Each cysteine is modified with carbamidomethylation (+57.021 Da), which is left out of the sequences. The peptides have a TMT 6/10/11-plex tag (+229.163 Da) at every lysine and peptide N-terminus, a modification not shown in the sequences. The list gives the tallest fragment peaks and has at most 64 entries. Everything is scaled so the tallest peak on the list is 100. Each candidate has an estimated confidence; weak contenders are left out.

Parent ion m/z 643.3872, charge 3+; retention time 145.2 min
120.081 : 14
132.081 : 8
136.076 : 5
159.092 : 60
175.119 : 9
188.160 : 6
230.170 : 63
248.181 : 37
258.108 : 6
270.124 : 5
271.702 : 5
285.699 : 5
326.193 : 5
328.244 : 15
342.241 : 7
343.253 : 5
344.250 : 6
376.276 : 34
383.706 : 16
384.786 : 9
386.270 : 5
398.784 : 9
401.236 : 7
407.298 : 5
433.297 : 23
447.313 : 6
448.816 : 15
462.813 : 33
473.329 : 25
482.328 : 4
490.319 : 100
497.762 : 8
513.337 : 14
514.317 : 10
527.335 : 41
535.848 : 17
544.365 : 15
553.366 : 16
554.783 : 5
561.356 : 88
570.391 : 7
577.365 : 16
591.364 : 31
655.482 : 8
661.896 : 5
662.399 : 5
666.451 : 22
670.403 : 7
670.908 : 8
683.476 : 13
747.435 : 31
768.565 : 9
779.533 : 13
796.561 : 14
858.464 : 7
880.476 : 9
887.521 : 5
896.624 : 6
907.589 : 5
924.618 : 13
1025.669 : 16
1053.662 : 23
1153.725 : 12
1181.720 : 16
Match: RLALLQEQWAGGK
Confidence: confident
Molecular formula: C82[13C]8H148N22[15N]2O22 | Mass error: -0.6 ppm | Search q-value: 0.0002 | Source protein: Steroid receptor RNA activator 1 (SRA1, Q9HD15) | Protein positions: 128-140 | Taxon: Homo sapiens | Neutral mass: 1927.140 Da
Ion assignments: 159.092: immonium W, 230.170: cleaved tag, 258.108: int. QE, 285.699: b3^2+, 342.241: b4^2+, 376.276: y1, 386.270: b1, 398.784: b5^2+, 433.297: y2, 462.813: b6^2+, 482.328: b2-NH3, 490.319: y3, 527.335: b7^2+, 553.366: b3-NH3, 561.356: y4, 570.391: b3, 591.364: b8^2+, 655.482: a4, 666.451: b4-NH3, 683.476: b4, 747.435: y5, 768.565: a5, 779.533: b5-NH3, 796.561: b5, 858.464: y6-NH3, 896.624: a6, 907.589: b6-NH3, 924.618: b6, 1025.669: a7, 1053.662: b7, 1153.725: a8, 1181.720: b8

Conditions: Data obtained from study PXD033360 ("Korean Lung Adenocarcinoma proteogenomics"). Sample organism: Homo sapiens. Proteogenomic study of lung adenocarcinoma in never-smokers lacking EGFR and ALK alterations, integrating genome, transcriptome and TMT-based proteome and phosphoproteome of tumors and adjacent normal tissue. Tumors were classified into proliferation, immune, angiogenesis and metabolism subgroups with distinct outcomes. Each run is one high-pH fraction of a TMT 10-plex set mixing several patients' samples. Sample details: material: lung tissue; clinical group: never-smoker lung adenocarcinoma without EGFR or ALK alteration; extract: tryptic peptides, high-pH reversed-phase fraction, global proteome; fraction: 21. Enzyme used for proteolysis: trypsin. The spectra come from Q Exactive, and fragmentation was by HCD.